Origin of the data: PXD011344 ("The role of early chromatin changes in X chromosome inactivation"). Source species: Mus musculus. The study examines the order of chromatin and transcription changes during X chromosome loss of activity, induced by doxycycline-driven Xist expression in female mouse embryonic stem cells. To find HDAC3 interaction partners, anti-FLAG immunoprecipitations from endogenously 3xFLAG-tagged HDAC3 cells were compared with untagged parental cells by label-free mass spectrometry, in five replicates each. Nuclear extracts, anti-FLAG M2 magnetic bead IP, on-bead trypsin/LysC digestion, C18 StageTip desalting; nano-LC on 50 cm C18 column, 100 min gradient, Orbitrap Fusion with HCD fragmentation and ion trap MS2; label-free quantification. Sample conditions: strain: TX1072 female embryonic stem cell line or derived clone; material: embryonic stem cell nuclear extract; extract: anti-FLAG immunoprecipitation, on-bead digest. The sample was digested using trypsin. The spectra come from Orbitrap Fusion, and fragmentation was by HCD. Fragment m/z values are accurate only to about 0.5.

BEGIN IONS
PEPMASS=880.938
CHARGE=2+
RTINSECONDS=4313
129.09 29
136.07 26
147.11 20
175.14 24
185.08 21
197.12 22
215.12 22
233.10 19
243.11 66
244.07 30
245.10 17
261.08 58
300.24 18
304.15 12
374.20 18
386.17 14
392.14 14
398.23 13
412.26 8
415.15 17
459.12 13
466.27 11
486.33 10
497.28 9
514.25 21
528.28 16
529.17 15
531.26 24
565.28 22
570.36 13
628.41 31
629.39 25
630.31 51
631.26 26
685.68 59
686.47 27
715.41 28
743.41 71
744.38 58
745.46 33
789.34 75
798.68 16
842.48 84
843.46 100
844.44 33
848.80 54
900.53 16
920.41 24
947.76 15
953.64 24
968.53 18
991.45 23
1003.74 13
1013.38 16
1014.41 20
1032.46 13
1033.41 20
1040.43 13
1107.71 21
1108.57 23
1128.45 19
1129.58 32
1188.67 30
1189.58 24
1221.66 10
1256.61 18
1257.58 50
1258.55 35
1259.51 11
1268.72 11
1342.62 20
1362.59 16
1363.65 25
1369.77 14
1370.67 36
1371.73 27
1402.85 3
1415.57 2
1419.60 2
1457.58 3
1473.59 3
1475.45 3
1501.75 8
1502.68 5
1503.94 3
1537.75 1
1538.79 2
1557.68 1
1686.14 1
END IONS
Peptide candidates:
* RMNEVIVGNDQLMEI - very high, 99%
Theoretical neutral mass: 1759.8597 Da | Explained intensity: 31% | Backbone bonds with an ion: 10 of 14 | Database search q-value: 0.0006 | Protein: Translation initiation factor eIF2B subunit gamma (Eif2b3, B1AUN2)
Ions assigned: a1+ (129.09), y2-H2O+ (243.11), y2+ (261.08), a3+ or y3-H2O+ (374.20), y3+ (392.14), b4-NH3+ (514.25), b4+ (531.26), b5+ (630.31), b5+ isotope (631.26), b12++ (685.68), a6+ (715.41), b6+ (743.41), b7+ (842.48), b9+ (1013.38), b10+ (1128.45), b11+ (1256.61), y12-NH3+ (1342.62), b12+ (1369.77), y13+ (1473.59)